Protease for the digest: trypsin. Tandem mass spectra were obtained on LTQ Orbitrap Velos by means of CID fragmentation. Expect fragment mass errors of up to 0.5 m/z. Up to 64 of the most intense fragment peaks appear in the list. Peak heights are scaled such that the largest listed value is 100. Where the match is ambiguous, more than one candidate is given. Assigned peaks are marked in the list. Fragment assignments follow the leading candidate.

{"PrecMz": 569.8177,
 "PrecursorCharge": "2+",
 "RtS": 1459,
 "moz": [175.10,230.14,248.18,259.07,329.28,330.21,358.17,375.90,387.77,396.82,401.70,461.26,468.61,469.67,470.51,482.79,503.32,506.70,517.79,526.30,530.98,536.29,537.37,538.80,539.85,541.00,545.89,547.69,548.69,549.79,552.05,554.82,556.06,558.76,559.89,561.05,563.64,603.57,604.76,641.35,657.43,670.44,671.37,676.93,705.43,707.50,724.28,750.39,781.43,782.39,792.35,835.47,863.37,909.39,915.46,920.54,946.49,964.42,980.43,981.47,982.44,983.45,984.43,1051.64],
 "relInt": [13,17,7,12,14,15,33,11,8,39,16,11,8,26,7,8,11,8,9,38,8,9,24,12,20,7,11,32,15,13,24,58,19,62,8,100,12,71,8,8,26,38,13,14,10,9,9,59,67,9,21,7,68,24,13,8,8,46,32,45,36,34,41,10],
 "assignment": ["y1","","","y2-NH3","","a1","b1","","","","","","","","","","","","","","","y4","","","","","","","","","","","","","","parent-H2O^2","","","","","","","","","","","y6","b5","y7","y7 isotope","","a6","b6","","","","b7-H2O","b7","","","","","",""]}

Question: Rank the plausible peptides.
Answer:
1. (tmt)-QGGMFLTR, 0.99

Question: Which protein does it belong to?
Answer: Heat shock 70 kDa protein 13 (Hspa13, Q8BM72), residues 239 to 246.

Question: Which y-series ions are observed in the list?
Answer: y1, y4, y6 and y7.